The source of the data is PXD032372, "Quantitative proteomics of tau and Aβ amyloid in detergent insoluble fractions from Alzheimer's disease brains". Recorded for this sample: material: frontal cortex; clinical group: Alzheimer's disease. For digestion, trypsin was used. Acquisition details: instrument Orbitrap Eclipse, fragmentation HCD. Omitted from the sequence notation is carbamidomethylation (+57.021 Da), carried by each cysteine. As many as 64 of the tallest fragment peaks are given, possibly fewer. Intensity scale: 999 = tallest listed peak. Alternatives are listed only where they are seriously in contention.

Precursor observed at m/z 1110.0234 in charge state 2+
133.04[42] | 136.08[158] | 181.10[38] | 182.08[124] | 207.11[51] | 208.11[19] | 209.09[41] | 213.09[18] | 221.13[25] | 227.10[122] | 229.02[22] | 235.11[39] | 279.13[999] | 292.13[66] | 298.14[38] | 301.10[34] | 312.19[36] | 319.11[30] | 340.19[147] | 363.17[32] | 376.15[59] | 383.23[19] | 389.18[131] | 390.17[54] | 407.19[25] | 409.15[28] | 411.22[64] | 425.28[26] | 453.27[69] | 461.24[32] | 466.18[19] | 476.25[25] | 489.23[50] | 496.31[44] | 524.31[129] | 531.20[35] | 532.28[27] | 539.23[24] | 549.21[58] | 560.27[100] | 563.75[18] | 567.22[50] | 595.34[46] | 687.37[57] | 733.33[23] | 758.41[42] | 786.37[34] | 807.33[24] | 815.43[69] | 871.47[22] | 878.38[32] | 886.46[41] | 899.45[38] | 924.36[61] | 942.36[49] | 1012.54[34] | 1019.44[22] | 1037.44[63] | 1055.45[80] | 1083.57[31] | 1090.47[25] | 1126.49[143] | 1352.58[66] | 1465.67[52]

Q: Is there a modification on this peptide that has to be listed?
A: No reportable modification.

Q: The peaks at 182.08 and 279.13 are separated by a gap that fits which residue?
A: Here the gap is 97.05, a match for proline (P) with its residue mass of 97.05.

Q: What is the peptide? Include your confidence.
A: TFCGTPDYIAPEIIAYQPY
Certainty: very high

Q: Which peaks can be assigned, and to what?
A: 133.04 -> imm(C(cam)) | 136.08 -> imm(Y) | 182.08 -> y_1 | 207.11 -> internal AY-CO | 209.09 -> internal PE-H2O | 213.09 -> internal PD | 221.13 -> a_2 | 227.10 -> internal PE | 235.11 -> internal AY | 279.13 -> y_2 | 292.13 -> internal YQ | 298.14 -> internal APE | 301.10 -> internal CGT-H2O | 319.11 -> internal CGT | 340.19 -> internal PEI | 363.17 -> internal AYQ | 376.15 -> internal PDY | 389.18 -> y_3-H2O | 390.17 -> y_3-NH3 | 407.19 -> y_3 | 409.15 -> b_3 | 411.22 -> internal IAPE | 453.27 -> internal PEII | 466.18 -> b_4 | 476.25 -> internal IAYQ | 489.23 -> internal PDYI | 524.31 -> internal PEIIA | 539.23 -> a_5 | 549.21 -> b_5-H2O | 560.27 -> internal PDYIA | 567.22 -> b_5 | 687.37 -> internal PEIIAY | 924.36 -> b_8-H2O | 942.36 -> b_8 | 1037.44 -> b_9-H2O | 1055.45 -> b_9 | 1126.49 -> b_10 | 1352.58 -> b_12 | 1465.67 -> b_13